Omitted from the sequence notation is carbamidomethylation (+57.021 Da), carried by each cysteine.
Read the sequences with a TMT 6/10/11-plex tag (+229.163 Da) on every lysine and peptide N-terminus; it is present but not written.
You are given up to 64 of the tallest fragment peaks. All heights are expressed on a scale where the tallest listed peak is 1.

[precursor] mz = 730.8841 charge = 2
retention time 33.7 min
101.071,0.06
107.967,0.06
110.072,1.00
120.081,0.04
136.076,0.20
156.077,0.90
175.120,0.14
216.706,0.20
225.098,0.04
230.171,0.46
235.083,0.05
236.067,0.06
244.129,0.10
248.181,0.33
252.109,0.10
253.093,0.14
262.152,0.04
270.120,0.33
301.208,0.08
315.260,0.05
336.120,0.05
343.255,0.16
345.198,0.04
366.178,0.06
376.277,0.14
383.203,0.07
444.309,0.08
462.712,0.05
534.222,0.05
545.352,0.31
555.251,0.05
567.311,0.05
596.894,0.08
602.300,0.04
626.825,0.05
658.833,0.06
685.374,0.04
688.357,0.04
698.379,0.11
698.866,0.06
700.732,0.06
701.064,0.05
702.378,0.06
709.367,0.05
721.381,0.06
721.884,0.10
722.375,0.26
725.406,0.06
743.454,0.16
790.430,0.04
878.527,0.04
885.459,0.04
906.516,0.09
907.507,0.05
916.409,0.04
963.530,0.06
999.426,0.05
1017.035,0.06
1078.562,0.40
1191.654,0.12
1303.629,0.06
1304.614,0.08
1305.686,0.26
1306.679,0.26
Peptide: LTTPTYGDLNH
Match confidence: confident
Chemical formula: C62[13C]4H102N15[15N]O21 | Mass error: +1.8 ppm | Bonds covered: 9 of 10 | Precursor neutral mass: 1459.754 Da | Specificity: one end was not made by the enzyme | Order not fixed by the main ion series: P4-T5
Peak annotations: 110.072 immonium H, 156.077 y1, 230.171 intact tag, 1078.562 b8, 270.120 y2, 545.352 b3, 1306.679 b10 M+1, 722.375 precursor-NH3++, 1305.686 b10, 136.076 immonium Y, 343.255 b1, 743.454 b5, 253.093 y2-NH3, 1191.654 b9, 721.884 precursor-H2O++, 252.109 y2-H2O, 906.516 b6, 444.309 b2, 383.203 y3, 963.530 b7, 366.178 y3-NH3, 555.251 y5, 315.260 a1, 534.222 internal-PTYGD, 336.120 internal-YGD, 916.409 y8

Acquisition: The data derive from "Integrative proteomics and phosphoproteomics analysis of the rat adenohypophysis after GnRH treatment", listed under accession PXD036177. Sample from Rattus norvegicus. Experimental condition: material: adenohypophysis; multiplexed conditions: negative control and GnRH (gonadorelin) treated. The digest was prepared with trypsin. For these measurements the instrument was Q Exactive HF and fragmentation was done by HCD.